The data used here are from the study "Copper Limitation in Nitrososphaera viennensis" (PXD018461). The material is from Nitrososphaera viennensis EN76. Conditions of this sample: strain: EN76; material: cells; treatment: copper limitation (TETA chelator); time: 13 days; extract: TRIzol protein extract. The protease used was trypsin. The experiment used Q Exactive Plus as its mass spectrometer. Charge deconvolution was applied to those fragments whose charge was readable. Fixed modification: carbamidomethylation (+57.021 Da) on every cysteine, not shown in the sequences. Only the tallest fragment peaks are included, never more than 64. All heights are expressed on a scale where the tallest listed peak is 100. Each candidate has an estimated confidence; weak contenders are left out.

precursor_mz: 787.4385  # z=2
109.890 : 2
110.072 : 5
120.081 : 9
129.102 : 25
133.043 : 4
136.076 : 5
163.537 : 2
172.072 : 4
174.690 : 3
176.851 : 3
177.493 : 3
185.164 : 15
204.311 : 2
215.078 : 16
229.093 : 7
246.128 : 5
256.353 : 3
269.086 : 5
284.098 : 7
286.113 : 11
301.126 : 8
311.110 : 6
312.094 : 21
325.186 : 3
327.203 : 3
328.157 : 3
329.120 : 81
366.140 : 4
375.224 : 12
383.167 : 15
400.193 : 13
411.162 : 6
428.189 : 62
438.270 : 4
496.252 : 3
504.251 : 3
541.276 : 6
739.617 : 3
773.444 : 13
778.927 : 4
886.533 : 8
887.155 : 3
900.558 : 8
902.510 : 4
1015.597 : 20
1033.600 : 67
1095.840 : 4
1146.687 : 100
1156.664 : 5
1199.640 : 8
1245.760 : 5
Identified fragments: y3+ +KDL at 375.224, y6+ +RLE at 773.444, y7+ +I at 886.533, y8+ +F at 1033.600, y9+ +L at 1146.687, y10+ +V at 1245.760, b2+ +(+43.01)-GN at 215.078, b3+ +N at 329.120, b4+ +V at 428.189, b5+ +L at 541.276, b10+ at 1199.640, y8-H2O+ at 1015.597, b3-H2O+ at 311.110, b3-NH3+ at 312.094, b4-NH3+ at 411.162, a3+ at 301.126, a4+ at 400.193, parent-NH3++ at 778.927, int(NN) at 229.093, int(NVL) at 327.203, immonium F at 120.081
Interpretation: (+43.01)-GNNVLFIRLEKDL
Estimated confidence: moderate